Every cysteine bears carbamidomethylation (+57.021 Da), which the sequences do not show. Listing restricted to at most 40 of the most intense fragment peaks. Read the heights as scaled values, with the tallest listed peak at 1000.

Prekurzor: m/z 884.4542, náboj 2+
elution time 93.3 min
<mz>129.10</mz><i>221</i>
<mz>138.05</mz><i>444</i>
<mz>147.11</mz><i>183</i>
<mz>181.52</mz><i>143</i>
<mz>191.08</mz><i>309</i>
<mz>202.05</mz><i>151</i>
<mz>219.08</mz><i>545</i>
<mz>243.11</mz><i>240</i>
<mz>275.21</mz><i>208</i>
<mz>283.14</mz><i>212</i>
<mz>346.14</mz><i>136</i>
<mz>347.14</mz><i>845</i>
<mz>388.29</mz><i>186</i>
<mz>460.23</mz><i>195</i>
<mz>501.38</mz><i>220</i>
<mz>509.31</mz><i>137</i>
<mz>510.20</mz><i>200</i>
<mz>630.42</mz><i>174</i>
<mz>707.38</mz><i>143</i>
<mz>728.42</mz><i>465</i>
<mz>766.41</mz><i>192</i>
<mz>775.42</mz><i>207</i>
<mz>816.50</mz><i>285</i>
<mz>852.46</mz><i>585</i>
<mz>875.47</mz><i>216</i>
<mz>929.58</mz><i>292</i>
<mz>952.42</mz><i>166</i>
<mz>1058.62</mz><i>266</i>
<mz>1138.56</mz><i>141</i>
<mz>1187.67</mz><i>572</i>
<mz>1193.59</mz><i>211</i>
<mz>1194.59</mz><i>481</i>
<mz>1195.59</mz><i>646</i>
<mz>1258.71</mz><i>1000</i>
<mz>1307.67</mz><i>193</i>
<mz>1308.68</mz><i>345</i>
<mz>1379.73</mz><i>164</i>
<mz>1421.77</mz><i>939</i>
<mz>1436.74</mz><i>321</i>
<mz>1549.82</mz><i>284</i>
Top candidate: M[Oxidation]AQYAEELWELLKK
Estimated probability: 99%
Modified residues: oxidation on M1
Error: +1.4 ppm
Cleavages seen: 12 of 13
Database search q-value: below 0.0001
Neutral mass: 1766.894 Da
Order not shown by the fragments: M1-A2
Explained peaks: y10 1258.71; y11 1421.77; b3 347.14; parent-CH4SO^2+ 852.46; y9 1187.67; b2 219.08; a2 191.08; y7 929.58; y6 816.50; y12 1549.82; y8 1058.62; y1-H2O 129.10; y4 501.38; b3-CH4SO 283.14; y2 275.21; y12^2+ 775.42; b4 510.20; y12-H2O^2+ 766.41; y3 388.29; y1 147.11; y5 630.42

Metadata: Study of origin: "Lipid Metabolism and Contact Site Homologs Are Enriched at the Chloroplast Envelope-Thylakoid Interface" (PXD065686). Sample source (organism): Lathyrus oleraceus. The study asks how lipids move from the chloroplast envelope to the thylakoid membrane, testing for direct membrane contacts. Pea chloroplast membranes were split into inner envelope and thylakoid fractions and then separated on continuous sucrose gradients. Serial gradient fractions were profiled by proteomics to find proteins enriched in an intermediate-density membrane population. Sample conditions: material: chloroplast membrane fraction; extract: sucrose gradient membrane fraction, in-gel tryptic digest. enzyme=trypsin. The measurements were made on Orbitrap Eclipse.